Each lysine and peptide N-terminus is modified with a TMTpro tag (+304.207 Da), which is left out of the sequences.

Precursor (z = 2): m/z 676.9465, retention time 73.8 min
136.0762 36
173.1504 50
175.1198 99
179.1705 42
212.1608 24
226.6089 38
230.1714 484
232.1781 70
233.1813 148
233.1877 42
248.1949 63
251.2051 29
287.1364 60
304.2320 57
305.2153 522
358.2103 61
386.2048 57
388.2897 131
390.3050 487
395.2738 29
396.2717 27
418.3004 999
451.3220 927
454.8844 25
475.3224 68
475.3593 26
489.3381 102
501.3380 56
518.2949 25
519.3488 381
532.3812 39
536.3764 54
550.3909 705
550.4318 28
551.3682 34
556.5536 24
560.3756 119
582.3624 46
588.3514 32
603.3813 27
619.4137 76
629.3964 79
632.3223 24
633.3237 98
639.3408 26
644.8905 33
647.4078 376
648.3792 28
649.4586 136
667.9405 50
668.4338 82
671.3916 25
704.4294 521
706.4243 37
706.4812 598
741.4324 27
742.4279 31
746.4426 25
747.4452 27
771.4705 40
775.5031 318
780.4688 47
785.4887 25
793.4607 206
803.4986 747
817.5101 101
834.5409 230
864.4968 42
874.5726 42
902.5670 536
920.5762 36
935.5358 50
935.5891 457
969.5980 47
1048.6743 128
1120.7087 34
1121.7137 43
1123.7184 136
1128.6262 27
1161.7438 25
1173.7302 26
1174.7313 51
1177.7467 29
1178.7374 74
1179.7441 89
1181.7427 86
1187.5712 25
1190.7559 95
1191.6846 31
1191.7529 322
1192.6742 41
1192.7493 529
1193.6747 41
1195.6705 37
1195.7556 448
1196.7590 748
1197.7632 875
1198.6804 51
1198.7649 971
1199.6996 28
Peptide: LTQGVVK (high, 99%)
Formula: C49[13C]14H111N11[15N]4O16; Calculated monoisotopic mass: 1351.8684 Da; Precursor mass error: +7.4 ppm; Neutral mass: 1351.878 Da
Explained peaks: {"451.3220": "y1+", "550.3909": "y2+", "649.4586": "y3+", "706.4812": "y4+", "834.5409": "y5+", "935.5891": "y6+", "418.3004": "b1+", "519.3488": "b2+", "647.4078": "b3+", "704.4294": "b4+", "803.4986": "b5+", "902.5670": "b6+", "532.3812": "y2-H2O+", "817.5101": "y5-NH3+", "501.3380": "b2-H2O+", "629.3964": "b3-H2O+", "785.4887": "b5-H2O+", "390.3050": "a1+", "619.4137": "a3+", "775.5031": "a5+", "874.5726": "a6+", "667.9405": "p-H2O++", "668.4338": "p-NH3++", "287.1364": "int. TQG", "386.2048": "int. TQGV", "305.2153": "intact tag"}

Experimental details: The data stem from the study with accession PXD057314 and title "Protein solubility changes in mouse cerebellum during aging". Organism(s): Mus musculus. Sample conditions: run type: fraction series; material: cerebellum; fraction: 20. Enzymatic digestion was performed using trypsin. Fragmentation: HCD; instrument: Orbitrap Exploris 480.